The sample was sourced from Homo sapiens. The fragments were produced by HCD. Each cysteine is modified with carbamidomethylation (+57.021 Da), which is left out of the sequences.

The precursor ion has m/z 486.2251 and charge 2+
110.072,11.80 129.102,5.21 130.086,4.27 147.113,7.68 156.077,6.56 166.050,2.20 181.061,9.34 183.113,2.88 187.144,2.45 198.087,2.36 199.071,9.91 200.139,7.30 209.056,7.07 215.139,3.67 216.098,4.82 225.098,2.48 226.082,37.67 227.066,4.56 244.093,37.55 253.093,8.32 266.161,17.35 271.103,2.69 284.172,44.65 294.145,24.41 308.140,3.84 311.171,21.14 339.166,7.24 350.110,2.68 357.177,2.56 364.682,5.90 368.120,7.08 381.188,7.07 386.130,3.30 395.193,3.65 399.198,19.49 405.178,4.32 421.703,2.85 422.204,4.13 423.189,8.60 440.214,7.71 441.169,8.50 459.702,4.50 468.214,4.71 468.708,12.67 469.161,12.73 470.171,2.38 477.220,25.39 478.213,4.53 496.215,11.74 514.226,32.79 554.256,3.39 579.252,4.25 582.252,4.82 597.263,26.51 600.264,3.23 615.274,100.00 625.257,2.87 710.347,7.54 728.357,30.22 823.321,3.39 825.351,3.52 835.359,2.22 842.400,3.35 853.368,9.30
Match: ENITDDHK
ID confidence: confident, 99%
Molecular formula: C39H62N12O17; Theoretical neutral mass: 970.4356 Da; Error: +0.1 ppm; Share of listed intensity explained: 70%; Backbone bonds with an ion: 7 of 7; From protein: Interferon-induced protein with tetratricopeptide repeats 5 (IFIT5, Q13325); Location: 368-375; Taxon: Homo sapiens; Residues whose order the peaks leave open: none
Peak labels: immonium H = 110.072; y1-H2O = 129.102; y1-NH3 = 130.086; y1 = 147.113; int IT-CO = 187.144; int IT = 215.139; a2 = 216.098; int DH-CO = 225.098; b2-H2O = 226.082; b2-NH3 = 227.066; b2 = 244.093; int DH = 253.093; y2-H2O = 266.161; y2 = 284.172; y5²⁺ = 308.140; b3-H2O = 339.166; b3 = 357.177; y6²⁺ = 364.682; int DDH = 368.120; y3-H2O = 381.188; y3 = 399.198; y7²⁺ = 421.703; b4-H2O = 440.214; precursor-H2O²⁺ = 477.220; y4-H2O = 496.215; y4 = 514.226; y5-H2O = 597.263; y5 = 615.274; y6-H2O = 710.347; y6 = 728.357; y7 = 842.400